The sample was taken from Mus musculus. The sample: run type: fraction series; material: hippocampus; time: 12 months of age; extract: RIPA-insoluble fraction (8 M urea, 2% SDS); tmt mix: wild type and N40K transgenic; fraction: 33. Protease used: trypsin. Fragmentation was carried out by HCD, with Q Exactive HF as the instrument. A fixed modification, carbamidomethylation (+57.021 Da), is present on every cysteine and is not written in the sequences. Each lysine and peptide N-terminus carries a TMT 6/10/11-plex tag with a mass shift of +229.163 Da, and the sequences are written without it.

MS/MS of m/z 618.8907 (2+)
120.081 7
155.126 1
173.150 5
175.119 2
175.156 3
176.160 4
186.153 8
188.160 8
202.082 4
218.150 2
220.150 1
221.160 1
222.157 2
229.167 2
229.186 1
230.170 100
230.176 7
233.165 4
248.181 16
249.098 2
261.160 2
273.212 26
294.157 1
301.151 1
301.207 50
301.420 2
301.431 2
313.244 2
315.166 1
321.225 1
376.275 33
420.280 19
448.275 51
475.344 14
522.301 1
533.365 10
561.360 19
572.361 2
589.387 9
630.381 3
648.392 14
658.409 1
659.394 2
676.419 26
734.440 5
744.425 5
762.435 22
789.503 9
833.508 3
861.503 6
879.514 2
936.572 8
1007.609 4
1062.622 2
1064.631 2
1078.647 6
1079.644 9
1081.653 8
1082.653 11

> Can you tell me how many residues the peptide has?
7 amino acid residues.

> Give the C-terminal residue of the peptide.
That is lysine (K).

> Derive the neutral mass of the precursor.
Neutral mass = 2 × (m/z − 1.00728) = 1235.767 Da.

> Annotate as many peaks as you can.
376.28 -> y1 +K; 475.34 -> y2 +V; 589.39 -> y3 +N; 676.42 -> y4 +S; 789.50 -> y5 +I; 936.57 -> y6 +F; 301.21 -> b1 +A; 448.28 -> b2 +F; 561.36 -> b3 +I; 648.39 -> b4 +S; 762.44 -> b5 +N; 861.50 -> b6 +V; 572.36 -> y3-NH3; 658.41 -> y4-H2O; 659.39 -> y4-NH3; 630.38 -> b4-H2O; 744.43 -> b5-H2O; 273.21 -> a1; 420.28 -> a2; 533.37 -> a3; 734.44 -> a5; 833.51 -> a6; 202.08 -> int SN; 233.17 -> int FI-CO; 261.16 -> int FI; 301.15 -> int SNV; 315.17 -> int ISN; 120.08 -> immonium F; 230.17 -> cleaved tag

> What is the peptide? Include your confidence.
AFISNVK
Estimated probability: 0.99

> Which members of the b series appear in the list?
b1, b2, b3, b4, b5 and b6.

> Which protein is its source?
Cytoskeleton-associated protein 5 (Ckap5, A2AGT5), residues 755 to 761.

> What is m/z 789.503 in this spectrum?
m/z 789.503 = y5; the last 5 residues (ISNVK), charge 1+.